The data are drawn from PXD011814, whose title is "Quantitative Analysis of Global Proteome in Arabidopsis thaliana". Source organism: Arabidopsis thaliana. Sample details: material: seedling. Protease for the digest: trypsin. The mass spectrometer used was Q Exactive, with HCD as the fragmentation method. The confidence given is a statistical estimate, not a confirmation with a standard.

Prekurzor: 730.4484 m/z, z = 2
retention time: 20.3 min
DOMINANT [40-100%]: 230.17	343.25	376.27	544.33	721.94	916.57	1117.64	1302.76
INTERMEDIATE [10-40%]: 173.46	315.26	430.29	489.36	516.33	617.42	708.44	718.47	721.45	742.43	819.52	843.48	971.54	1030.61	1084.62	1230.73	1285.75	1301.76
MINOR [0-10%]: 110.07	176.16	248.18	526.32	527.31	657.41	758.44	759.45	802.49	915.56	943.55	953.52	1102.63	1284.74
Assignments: 376.27 y1 +K[TMT6plex], 489.36 y2 +I, 617.42 y3 +Q, 718.47 y4 +T, 819.52 y5 +T, 916.57 y6 +P, 1030.61 y7 +N, 1117.64 y8 +S, 343.25 b1 +[TMT6plex]-L, 430.29 b2 +S, 544.33 b3 +N, 742.43 b5 +PT, 843.48 b6 +T, 971.54 b7 +Q, 1084.62 b8 +I, 802.49 y5-NH3, 526.32 b3-H2O, 953.52 b7-H2O, 315.26 a1, 516.33 a3, 943.55 a7, 721.45 parent-H2O++, 721.94 parent-NH3++, 230.17 cleaved tag
Match: [TMT6plex]-LSNPTTQIK[TMT6plex]
Posterior probability: 0.99
Not ruled out: n/a
Chemical formula: C59[13C]8H116N14[15N]2O19; Theoretical neutral mass: 1458.8812 Da; Error: +0.7 ppm; Share of listed intensity explained: 77%; Backbone bonds with an ion: 8 of 8; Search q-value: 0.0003; Protein match: Hypersensitive-induced response protein 3 (HIR3, Q9SRH6); Location: 90-98; Taxon: Arabidopsis thaliana; Observed mass: 1458.882 Da